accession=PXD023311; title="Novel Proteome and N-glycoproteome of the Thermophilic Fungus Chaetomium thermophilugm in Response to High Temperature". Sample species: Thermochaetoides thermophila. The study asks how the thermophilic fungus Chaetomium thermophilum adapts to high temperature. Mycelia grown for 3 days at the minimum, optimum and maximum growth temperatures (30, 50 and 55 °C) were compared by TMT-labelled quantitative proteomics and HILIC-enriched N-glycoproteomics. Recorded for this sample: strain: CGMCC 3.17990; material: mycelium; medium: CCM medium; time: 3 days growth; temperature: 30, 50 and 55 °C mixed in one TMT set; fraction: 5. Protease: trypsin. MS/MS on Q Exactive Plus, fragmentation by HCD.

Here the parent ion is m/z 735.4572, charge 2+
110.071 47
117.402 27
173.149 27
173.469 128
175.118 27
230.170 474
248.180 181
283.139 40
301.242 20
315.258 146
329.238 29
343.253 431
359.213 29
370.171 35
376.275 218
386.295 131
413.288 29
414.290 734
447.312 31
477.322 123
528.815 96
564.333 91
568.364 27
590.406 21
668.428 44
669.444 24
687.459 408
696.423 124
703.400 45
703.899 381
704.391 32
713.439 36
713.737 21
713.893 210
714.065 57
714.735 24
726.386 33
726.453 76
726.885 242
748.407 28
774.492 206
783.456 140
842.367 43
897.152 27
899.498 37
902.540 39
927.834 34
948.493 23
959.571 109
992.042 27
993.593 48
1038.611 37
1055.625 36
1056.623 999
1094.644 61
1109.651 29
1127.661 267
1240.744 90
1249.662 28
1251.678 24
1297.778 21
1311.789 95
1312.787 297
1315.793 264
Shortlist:
#1 [TMT6plex]-LAPGQSPLTK[TMT6plex], near certain
Matched intensity: 65%
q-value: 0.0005
Taxon: Chaetomium thermophilum
Measured neutral mass: 1468.900 Da
Order not shown by the fragments: none
Peaks accounted for: whole tag (230.17), internal PGQ (283.14), a1 (315.26), b1 (343.25), internal PGQS (370.17), y1 (376.28), a2 (386.30), b2 (414.29), y2 (477.32), y8^2 (528.82), y9^2 (564.33), b4 (568.36), y3 (590.41), a5 (668.43), y4-18 (669.44), y4 (687.46), b5 (696.42), prec-18^2 (726.45), y5 (774.49), b6 (783.46), y6 (902.54), y7 (959.57), b8 (993.59), y8-18 (1038.61), y8 (1056.62), b9 (1094.64), y9-18 (1109.65), y9 (1127.66)